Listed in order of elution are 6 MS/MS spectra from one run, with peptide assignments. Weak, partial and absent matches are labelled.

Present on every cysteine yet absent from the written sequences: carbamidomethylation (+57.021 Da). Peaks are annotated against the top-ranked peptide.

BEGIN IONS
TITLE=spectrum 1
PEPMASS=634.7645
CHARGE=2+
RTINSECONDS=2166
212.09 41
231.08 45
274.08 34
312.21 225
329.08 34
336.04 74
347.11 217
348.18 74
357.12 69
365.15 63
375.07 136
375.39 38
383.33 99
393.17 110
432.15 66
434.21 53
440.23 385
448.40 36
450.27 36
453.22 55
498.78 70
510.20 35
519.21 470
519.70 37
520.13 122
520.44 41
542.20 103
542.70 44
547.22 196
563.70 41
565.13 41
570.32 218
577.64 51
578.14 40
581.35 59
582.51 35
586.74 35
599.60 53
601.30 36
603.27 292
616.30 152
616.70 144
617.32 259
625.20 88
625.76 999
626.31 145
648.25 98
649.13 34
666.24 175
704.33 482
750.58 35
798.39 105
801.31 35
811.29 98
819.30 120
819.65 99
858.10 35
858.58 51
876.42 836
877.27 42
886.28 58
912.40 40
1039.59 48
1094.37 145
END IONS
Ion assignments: [(312.21, "y(2)"), (383.33, "y(3)"), (440.23, "y(4)"), (603.27, "y(5)"), (704.33, "y(6)"), (819.30, "y(7)"), (876.42, "y(8)"), (1039.59, "y(9)"), (393.17, "b(3)"), (450.27, "b(4)"), (565.13, "b(5)"), (666.24, "b(6)"), (886.28, "b(8)"), (1094.37, "b(10)"), (212.09, "b(2)-H2O"), (375.07, "b(3)-H2O"), (432.15, "b(4)-H2O"), (547.22, "b(5)-H2O"), (648.25, "b(6)-H2O"), (811.29, "b(7)-H2O"), (625.76, "prec-H2O++"), (877.27, "y(8) 13C")]
Likeliest peptide: (fo)-NSYGDTYGAHR
Reliability: fairly high, 90%
Close rivals: none found
Theoretical neutral mass: 1267.5218 Da
Cleavages seen: 9 of 10

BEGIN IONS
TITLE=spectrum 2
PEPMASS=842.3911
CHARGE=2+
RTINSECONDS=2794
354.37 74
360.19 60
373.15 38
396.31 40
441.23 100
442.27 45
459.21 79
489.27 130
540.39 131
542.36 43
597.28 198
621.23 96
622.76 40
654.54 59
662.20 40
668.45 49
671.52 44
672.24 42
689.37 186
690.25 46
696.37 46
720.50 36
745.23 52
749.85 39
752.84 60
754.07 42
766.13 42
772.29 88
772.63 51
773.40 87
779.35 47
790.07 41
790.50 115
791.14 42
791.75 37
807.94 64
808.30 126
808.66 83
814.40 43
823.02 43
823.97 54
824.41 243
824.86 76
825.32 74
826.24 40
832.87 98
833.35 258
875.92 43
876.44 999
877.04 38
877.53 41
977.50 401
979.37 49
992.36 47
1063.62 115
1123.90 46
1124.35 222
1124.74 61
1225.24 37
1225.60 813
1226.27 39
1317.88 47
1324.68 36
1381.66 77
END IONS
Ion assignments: [(621.23, "y(6)"), (779.35, "y(8)"), (876.44, "y(9)"), (977.50, "y(10)"), (489.27, "y(10)++"), (1124.35, "y(11)"), (1225.60, "y(12)"), (1324.68, "y(13)"), (1381.66, "y(14)"), (360.19, "b(4)"), (459.21, "b(5)"), (808.30, "b(8)"), (992.36, "b(10)"), (1063.62, "b(11)"), (441.23, "b(5)-H2O"), (542.36, "b(6)-H2O"), (689.37, "b(7)-H2O"), (790.50, "b(8)-H2O"), (833.35, "prec-H2O++")]
Likeliest peptide: TSNGVTFTPSATNSN(deam)GK
Reliability: medium, 75%
Close rivals: TSNGVTFTPSATN(deam)SNGK [very low, 15%]
The peaks do not settle the modification site.

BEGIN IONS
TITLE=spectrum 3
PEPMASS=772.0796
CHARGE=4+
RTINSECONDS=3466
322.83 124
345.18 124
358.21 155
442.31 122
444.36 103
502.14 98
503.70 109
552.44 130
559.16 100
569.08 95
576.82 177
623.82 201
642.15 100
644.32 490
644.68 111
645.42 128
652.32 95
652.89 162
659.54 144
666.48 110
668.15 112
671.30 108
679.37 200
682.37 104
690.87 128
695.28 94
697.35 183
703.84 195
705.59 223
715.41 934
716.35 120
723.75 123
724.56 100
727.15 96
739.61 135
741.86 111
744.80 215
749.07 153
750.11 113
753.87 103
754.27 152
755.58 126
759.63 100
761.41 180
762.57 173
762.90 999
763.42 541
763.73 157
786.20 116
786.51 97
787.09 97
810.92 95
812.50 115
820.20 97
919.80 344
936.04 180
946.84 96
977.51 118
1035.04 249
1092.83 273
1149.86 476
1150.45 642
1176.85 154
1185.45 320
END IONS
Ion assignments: [(919.80, "y(15)++"), (977.51, "y(16)++"), (1035.04, "y(17)++"), (1092.83, "y(18)++"), (1150.45, "y(19)++"), (1185.45, "y(20)++"), (502.14, "b(6)"), (644.32, "b(8)"), (322.83, "b(8)++"), (715.41, "b(9)"), (358.21, "b(9)++"), (786.20, "b(10)"), (623.82, "b(14)++"), (697.35, "b(9)-H2O"), (716.35, "b(9) 13C")]
Likeliest peptide: KGASSAAAAADDDDDDDIFVQKEDEQDSR via the M+1 peak
Reliability: fairly high, 90%
Close rivals: none found
Theoretical neutral mass: 3083.3076 Da
Cleavages seen: 8 of 28

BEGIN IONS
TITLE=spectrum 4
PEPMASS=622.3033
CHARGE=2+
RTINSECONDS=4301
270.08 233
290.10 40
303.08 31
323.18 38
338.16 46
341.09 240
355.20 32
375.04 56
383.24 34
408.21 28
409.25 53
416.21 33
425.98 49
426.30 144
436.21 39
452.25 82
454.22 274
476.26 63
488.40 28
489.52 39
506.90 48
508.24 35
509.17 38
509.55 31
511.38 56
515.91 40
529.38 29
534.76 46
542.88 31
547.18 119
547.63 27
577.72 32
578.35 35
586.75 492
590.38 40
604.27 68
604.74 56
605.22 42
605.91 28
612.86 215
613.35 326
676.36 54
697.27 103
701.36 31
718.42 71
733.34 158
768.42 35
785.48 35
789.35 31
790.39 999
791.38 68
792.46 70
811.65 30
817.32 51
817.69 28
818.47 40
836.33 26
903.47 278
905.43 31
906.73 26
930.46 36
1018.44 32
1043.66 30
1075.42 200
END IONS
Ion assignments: [(476.26, "y(3)"), (547.18, "y(4)"), (676.36, "y(5)"), (733.34, "y(6)"), (790.39, "y(7)"), (903.47, "y(8)"), (452.25, "y(8)++"), (1018.44, "y(9)"), (1075.42, "y(10)"), (586.75, "y(11)++"), (341.09, "b(4)"), (454.22, "b(5)"), (511.38, "b(6)"), (697.27, "b(8)"), (768.42, "b(9)"), (323.18, "b(4)-H2O"), (436.21, "b(5)-H2O"), (426.30, "a(5)"), (613.35, "prec-H2O++"), (791.38, "y(7) 13C")]
Likeliest peptide: APGDIGGEAW(ox)VR
Reliability: low, 60%
Close rivals: none found

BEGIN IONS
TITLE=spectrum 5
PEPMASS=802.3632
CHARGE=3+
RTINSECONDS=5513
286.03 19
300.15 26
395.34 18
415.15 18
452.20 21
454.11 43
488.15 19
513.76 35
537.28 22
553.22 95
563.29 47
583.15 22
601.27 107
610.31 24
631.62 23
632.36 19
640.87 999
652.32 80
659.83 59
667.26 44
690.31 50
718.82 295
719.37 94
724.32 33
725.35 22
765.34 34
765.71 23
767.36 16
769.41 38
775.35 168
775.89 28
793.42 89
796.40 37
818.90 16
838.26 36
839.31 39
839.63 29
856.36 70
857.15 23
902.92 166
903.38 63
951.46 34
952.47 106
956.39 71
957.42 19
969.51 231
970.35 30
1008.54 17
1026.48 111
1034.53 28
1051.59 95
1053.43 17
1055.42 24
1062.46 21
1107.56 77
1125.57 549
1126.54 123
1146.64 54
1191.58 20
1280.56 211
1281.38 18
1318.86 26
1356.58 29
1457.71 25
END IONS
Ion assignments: none made
Likeliest peptide: not identified

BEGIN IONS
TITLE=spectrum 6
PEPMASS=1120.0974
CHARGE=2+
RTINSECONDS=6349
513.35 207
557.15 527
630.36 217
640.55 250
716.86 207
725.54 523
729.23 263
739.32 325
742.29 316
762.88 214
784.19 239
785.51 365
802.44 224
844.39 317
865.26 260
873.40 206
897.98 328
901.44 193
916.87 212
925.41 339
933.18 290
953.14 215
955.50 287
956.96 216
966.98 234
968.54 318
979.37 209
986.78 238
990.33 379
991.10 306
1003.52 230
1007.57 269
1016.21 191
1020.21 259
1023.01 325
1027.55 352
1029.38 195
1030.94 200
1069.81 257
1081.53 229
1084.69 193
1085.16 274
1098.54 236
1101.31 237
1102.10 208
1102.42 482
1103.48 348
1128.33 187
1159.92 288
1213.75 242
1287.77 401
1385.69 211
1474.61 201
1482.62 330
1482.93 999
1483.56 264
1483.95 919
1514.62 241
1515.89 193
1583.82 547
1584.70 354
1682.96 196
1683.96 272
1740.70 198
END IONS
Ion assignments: [(725.54, "y(6)"), (1003.52, "y(8)"), (1102.42, "y(9)"), (1385.69, "y(12)"), (1482.93, "y(13)"), (742.29, "y(13)++"), (1583.82, "y(14)"), (1682.96, "y(15)"), (1020.21, "y(19)++"), (557.15, "b(6)"), (1514.62, "b(15)"), (739.32, "b(8)-H2O"), (729.23, "a(8)"), (1084.69, "y(20)++ or y(9)-H2O"), (1103.48, "y(9) 13C"), (1584.70, "y(14) 13C")]
Likeliest peptide: AEGEIGVTPP(ox)LGVYDPLNLLR
Reliability: low, 60%
Close rivals: AEGEIGVTP(ox)PLGVYDPLNLLR [very low, 15%]
The peaks do not settle the modification site.

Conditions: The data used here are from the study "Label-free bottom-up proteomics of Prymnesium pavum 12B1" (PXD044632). The sample was sourced from Prymnesium parvum. Sample conditions: strain: 12B1; material: lyophilized cell pellet; extract: tryptic peptides (urea/SDS lysate). Digestion: trypsin. Fragmentation by CID; spectra measured on Orbitrap Fusion. MS2 resolution: low (0.5 m/z tolerance).